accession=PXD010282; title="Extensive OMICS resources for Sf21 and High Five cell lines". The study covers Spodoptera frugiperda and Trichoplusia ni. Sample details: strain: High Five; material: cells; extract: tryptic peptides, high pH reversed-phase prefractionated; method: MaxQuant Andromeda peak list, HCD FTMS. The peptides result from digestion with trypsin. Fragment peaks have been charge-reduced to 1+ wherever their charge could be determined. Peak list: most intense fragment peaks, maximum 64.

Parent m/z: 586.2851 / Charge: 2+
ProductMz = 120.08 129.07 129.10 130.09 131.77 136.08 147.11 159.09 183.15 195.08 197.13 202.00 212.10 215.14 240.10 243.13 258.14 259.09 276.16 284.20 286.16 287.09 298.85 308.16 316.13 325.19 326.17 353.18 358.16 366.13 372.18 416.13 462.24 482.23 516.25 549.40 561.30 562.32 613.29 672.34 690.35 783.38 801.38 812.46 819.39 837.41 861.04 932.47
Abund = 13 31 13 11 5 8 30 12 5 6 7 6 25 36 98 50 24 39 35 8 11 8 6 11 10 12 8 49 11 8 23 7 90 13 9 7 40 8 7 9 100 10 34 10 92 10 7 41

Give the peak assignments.
147.11 [y1+], 276.16 [y2+], 462.24 [y3+], 561.30 [y4+], 690.35 [y5+], 819.39 [y6+], 932.47 [y7+], 240.10 [b2+], 353.18 [b3+], 482.23 [b4+], 129.10 [y1-H2O+], 130.09 [y1-NH3+], 258.14 [y2-H2O+], 672.34 [y5-H2O+], 801.38 [y6-H2O+], 212.10 [a2+], 325.19 [a3+], 215.14 [int. LE-CO], 243.13 [int. LE], 259.09 [int. EE], 286.16 [int. VW], 316.13 [int. WE], 358.16 [int. EEV], 372.18 [int. LEE], 159.09 [immonium W]

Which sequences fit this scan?
- (pyro)-QQLEEVWEK	confident, 99%

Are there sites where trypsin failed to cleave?
It has none.

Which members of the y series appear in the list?
y1, y2, y3, y4, y5, y6 and y7.

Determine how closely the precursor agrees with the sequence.
The calculated value is m/z 586.2851, and the resulting error is 0.0 ppm.

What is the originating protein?
Nucleobindin-2 isoform X1 (LOC118282307, A0A9R0DL69, Spodoptera frugiperda), residues 216 to 224 (other genes whose proteins hold it: 3).